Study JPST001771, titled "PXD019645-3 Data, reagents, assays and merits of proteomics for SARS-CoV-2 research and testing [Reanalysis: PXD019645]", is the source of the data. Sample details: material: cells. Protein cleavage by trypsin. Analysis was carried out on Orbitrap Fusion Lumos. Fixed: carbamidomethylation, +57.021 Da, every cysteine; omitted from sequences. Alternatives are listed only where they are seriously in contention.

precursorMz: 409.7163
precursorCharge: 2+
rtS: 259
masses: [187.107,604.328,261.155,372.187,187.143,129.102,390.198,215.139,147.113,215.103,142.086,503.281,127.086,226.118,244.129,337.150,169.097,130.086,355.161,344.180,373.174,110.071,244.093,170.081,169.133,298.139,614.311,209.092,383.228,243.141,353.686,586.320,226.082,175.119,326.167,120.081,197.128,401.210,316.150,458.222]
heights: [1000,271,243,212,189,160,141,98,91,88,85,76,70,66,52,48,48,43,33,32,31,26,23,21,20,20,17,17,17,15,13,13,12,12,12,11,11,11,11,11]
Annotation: y1 +K 147.11 | y2 +N 261.16 | y3 +E 390.20 | y4 +I 503.28 | y5 +T 604.33 | b2 +DV 215.10 | b3 +T 316.15 | y1-H2O 129.10 | y1-NH3 130.09 | y2-NH3 244.13 | y3-H2O 372.19 | y3-NH3 373.17 | y4-H2O^2+ 243.14 | y5-H2O 586.32 | b3-H2O 298.14 | a2 187.11 | int(TI-CO) 187.14 | int(TI-H2O) 197.13 | int(TI) 215.14 | int(EN-H2O) 226.08 | int(EN) 244.09 | int(TIE) 344.18 | int(TIEN) 458.22
Call: DVTIENK
Reliability: almost certain, 99%
Modified residues: none
Monoisotopic mass: 817.4181 Da
Precursor error: -0.1 ppm
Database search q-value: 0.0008
Measured neutral mass: 817.418 Da